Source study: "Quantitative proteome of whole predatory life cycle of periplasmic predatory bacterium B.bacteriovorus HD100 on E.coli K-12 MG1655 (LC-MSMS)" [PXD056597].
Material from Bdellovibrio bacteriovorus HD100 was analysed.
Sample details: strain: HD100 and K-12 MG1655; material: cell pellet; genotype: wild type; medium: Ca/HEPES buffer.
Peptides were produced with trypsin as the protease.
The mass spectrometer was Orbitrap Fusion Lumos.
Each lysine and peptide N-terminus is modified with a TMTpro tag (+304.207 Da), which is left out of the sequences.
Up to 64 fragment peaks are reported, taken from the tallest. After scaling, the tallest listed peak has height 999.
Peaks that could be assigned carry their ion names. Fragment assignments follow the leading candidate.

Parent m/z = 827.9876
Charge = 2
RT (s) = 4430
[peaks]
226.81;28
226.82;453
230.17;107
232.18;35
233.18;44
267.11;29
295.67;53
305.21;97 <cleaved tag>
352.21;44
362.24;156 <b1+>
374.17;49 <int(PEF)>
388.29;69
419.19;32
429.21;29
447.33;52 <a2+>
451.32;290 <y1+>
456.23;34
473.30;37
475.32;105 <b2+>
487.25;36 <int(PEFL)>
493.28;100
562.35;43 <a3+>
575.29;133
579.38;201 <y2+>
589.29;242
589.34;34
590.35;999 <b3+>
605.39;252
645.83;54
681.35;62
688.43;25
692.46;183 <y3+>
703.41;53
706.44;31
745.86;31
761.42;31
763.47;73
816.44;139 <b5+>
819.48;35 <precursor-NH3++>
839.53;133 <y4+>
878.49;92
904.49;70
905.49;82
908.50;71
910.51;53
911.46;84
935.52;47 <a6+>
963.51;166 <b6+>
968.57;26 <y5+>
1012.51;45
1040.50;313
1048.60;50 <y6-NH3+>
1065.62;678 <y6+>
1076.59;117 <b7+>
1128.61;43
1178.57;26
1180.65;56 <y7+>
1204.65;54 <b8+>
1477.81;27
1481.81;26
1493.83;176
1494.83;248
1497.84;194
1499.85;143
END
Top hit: GLDPEFLQK (confidence 0.99)
Calculated monoisotopic mass: 1653.9587 Da
Cleavages seen: 8 of 8
From protein: Putative tRNA (cytidine(34)-2'-O)-methyltransferase (cspR, Q6MR30)
Position in protein: 112-120
Species: Bdellovibrio bacteriovorus
Precursor neutral mass: 1653.961 Da
Order not shown by the fragments: none